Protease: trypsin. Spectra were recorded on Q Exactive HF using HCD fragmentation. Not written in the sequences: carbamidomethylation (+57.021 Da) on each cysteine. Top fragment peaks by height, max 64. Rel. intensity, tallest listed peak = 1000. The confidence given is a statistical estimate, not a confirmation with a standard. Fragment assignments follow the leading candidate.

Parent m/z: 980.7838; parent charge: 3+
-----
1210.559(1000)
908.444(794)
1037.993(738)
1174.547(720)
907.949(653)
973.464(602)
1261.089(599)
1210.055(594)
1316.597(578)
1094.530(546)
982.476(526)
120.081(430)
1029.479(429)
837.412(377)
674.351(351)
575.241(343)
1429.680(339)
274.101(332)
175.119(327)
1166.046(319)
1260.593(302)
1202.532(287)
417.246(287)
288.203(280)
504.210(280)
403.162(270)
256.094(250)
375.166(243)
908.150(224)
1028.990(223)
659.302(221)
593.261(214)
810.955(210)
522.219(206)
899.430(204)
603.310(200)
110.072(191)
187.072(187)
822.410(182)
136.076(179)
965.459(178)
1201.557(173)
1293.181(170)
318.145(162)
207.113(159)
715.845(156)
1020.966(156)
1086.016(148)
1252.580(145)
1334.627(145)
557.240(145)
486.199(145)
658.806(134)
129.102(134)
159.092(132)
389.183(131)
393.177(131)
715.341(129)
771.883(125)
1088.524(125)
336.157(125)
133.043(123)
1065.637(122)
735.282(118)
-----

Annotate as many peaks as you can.
175.119	y1
288.203	y2
417.246	y3
603.310	y5
674.351	y6
837.412	y7
1088.524	y9
1202.532	y10
1316.597	y11
658.806	y11^2
1429.680	y12
715.341	y12^2
771.883	y13^2
822.410	y14^2
907.949	y16^2
973.464	y17^2
1037.993	y18^2
1094.530	y19^2
1174.547	y20^2
1210.055	y21^2
1260.593	y22^2
187.072	b2
274.101	b3
522.219	b5
593.261	b6
899.430	y16-NH3^2
1028.990	y18-H2O^2
1029.479	y18-NH3^2
1086.016	y19-NH3^2
1166.046	y20-NH3^2
1201.557	y21-NH3^2
256.094	b3-H2O
403.162	b4-H2O
504.210	b5-H2O
575.241	b6-H2O
735.282	b7-H2O
318.145	internal SFT-H2O
336.157	internal SFT
110.072	imm. H
120.081	imm. F
133.043	imm. C(cam)
136.076	imm. Y
715.845	y12^2+i
908.444	y16^2+i
1210.559	y21^2+i
1261.089	y22^2+i

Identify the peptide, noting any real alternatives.
ADSFTACIEMGNTLINNNHYAADEIR (very high)

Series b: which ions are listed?
b2, b3, b5 and b6.

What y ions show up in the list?
y1, y2, y3, y5, y6, y7, y9, y10, y11, y12, y13, y14, y16, y17, y18, y19, y20, y21 and y22.